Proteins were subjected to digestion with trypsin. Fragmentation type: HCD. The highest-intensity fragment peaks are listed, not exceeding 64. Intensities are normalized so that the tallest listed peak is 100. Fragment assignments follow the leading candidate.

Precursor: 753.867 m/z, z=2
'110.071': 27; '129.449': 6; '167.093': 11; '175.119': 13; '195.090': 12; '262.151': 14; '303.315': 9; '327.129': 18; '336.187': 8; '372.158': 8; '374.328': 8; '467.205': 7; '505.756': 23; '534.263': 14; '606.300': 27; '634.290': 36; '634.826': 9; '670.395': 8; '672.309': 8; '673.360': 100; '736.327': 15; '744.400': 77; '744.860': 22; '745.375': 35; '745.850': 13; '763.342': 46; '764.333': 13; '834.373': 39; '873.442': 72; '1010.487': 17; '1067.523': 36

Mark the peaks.
110.071: imm(H), 175.119: y1, 262.151: y2, 327.129: b3, 505.756: y9^2, 534.263: y10^2, 606.300: a6, 634.290: b6, 673.360: y6, 744.400: y7, 744.860: parent-18^2, 763.342: b7, 834.373: b8, 873.442: y8, 1010.487: y9, 1067.523: y10

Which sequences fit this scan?
[Gln->pyro-Glu]-QQSLGHEAPTNVSR, 0.99

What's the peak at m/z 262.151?
The peak at m/z 262.151 is the ion y2, which here means the last 2 residues (SR), charge 1+.

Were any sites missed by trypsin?
No, none.

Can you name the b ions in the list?
b3, b6, b7 and b8.

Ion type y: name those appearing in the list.
y1, y2, y6, y7, y8, y9 and y10.